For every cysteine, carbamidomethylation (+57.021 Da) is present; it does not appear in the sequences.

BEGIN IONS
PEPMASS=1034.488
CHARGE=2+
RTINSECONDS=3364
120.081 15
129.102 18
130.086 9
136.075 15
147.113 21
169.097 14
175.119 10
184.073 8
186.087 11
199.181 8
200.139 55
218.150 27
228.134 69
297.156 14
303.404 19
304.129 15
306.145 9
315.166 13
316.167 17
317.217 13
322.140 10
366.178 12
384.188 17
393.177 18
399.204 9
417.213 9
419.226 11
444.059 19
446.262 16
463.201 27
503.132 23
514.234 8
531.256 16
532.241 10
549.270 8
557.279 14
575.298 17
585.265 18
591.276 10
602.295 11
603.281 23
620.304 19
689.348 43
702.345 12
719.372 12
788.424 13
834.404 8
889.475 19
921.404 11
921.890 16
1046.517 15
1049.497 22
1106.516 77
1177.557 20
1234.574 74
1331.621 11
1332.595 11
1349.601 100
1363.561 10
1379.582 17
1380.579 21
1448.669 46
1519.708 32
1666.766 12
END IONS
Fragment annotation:
147.11  y1 +K
218.15  y2 +A
317.22  y3 +V
446.26  y4 +E
689.35  y6 +NE
1049.50  y9 +CTV
1106.52  y10 +G
1177.56  y11 +A
1234.57  y12 +G
1349.60  y13 +D
1448.67  y14 +V
1519.71  y15 +A
1666.77  y16 +F
228.13  b2 +NL
315.17  b3 +S
549.27  b5 +SF
620.30  b6 +A
719.37  b7 +V
834.40  b8 +D
129.10  y1-H2O
130.09  y1-NH3
297.16  b3-H2O
384.19  b4-H2O
531.26  b5-H2O
532.24  b5-NH3
602.30  b6-H2O
603.28  b6-NH3
702.35  b7-NH3
200.14  a2
186.09  internal GAG
304.13  internal SSF-H2O
306.15  internal SFA
322.14  internal SSF
393.18  internal SSFA
120.08  immonium F
Possible peptides:
1. NLSSFAVDGAGCTVNEEVAK, probability 0.99
Modified residues: only the fixed ones; Formula: C86H138N24O33S; Calculated mass: 2066.9579 Da; Explained intensity: 69%; Order not shown by the fragments: N1-L2, C12-V14, N15-E16

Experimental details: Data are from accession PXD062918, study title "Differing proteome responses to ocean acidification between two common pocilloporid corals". The sample is from Stylophora pistillata. The study asks how two pocilloporid corals, Stylophora pistillata and Pocillopora damicornis, adjust their proteomes to ocean acidification. Colonies were kept for about two months in seawater at control (~480 ppm), moderate (~940 ppm) or high (~2800 ppm) pCO2, and whole-body tissue was analysed by label-free quantitative proteomics with three or more replicates per species and treatment. Tissue lysed in 5% SDS buffer with grinding and sonication, reduced (DTT), alkylated (IAA), ethanol-precipitated, digested with trypsin, C18 SPE desalted; label-free LC-MS/MS on Q Exactive HF (P. damicornis) and Orbitrap Fusion Lumos. Digestion enzyme: trypsin. For these spectra the fragmentation method was HCD.